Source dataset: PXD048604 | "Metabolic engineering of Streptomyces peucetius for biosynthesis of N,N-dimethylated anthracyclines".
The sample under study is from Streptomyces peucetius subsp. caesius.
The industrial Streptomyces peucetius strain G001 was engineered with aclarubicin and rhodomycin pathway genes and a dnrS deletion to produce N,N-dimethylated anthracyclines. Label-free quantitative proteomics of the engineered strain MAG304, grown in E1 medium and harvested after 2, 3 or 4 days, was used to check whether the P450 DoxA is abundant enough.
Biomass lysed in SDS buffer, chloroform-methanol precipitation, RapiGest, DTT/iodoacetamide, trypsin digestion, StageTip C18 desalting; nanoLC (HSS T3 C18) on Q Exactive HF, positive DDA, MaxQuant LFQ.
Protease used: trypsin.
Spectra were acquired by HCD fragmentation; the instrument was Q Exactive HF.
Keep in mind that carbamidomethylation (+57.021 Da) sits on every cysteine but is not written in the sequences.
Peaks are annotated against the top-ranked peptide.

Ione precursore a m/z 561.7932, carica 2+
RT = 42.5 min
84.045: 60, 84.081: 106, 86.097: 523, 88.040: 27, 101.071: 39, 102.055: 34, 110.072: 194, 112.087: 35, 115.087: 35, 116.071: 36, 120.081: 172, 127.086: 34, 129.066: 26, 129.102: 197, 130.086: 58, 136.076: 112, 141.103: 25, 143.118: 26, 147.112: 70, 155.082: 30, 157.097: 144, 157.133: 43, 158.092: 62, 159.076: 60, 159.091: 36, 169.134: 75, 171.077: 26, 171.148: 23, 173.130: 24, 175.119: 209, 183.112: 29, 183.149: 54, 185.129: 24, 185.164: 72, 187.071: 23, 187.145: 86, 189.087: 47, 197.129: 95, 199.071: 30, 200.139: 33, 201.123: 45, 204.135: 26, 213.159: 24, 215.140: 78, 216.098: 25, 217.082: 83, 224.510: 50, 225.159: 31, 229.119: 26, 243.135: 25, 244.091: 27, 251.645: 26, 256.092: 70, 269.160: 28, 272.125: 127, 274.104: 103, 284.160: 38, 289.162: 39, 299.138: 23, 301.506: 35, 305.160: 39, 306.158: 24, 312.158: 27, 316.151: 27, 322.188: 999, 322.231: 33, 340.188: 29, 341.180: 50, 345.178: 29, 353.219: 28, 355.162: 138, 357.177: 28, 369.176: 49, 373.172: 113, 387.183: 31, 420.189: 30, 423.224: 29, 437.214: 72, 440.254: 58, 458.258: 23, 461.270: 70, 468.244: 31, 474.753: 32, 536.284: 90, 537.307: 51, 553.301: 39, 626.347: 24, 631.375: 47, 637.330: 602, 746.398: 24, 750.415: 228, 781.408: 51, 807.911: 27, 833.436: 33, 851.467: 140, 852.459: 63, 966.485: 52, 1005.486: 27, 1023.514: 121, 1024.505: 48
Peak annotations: 86.097 imm(L/I), 88.040 imm(D), 112.087 imm(R-NH3), 120.081 imm(F), 129.102 a2, 157.097 b2, 158.092 y1-NH3, 173.130 int(TV-CO), 175.119 y1, 183.112 int(TV-H2O), 187.145 int(TI-CO), 189.087 int(DT-CO), 197.129 int(TI-H2O), 199.071 int(DT-H2O), 201.123 int(TV), 215.140 int(TI), 217.082 int(DT), 256.092 int(GDT-H2O), 272.125 b3, 274.104 int(GDT), 305.160 y2-NH3, 316.151 int(TVD), 322.188 y2, 345.178 a4, 355.162 b4-H2O, 373.172 b4, 420.189 y3-NH3, 437.214 y3, 468.244 b5-H2O, 536.284 y4, 637.330 y5, 750.415 y6, 851.467 y7, 966.485 y8, 1023.514 y9
Possible identities:
#1 VGDTITVDFR | 99%
PTMs: none
Formula: C49H79N13O17
Calculated monoisotopic mass: 1121.5717 Da
Measured neutral mass: 1121.572 Da
Order not fixed by the main ion series: none